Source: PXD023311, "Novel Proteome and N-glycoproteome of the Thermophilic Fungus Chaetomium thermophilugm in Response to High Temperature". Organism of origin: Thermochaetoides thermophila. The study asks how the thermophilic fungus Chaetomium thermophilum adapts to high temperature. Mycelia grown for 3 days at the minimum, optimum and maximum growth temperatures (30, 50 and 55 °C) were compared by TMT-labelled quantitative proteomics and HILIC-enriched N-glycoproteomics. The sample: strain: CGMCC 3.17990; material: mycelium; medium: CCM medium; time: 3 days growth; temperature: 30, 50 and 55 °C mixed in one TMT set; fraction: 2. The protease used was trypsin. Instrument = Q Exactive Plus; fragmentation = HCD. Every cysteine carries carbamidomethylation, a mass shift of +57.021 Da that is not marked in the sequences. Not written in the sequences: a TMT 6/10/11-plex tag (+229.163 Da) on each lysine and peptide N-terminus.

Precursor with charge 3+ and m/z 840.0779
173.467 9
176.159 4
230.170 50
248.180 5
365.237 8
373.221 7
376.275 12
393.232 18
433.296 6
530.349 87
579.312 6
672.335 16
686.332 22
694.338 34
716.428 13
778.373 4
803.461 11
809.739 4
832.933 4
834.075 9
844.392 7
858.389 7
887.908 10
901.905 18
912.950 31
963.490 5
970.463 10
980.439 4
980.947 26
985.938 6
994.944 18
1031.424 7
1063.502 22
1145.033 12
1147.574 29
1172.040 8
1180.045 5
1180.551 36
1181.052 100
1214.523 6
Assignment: YWDCCKPSCSWPGK
How sure: almost certain
Modified residues: only the fixed ones; Molecular formula: C104[13C]12H171N24[15N]3O29S3; Theoretical neutral mass: 2517.2212 Da; Precursor error: -3.7 ppm; Intensity explained: 62%; Bonds covered: 11 of 13; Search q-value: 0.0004; Source protein: Cellulase (CTHT_0045500, G0S9D9); Residues: 29-42
Ions assigned:
  376.275 y1
  433.296 y2
  530.349 y3
  716.428 y4
  803.461 y5
  963.490 y6
  1147.574 y8
  832.933 y10(2+)
  912.950 y11(2+)
  970.463 y12(2+)
  1063.502 y13(2+)
  393.232 b1
  579.312 b2
  694.338 b3
  686.332 b6(2+)
  778.373 b8(2+)
  858.389 b9(2+)
  901.905 b10(2+)
  994.944 b11(2+)
  985.938 b11-H2O(2+)
  365.237 a1
  834.075 precursor-H2O(3+)
  230.170 cleaved tag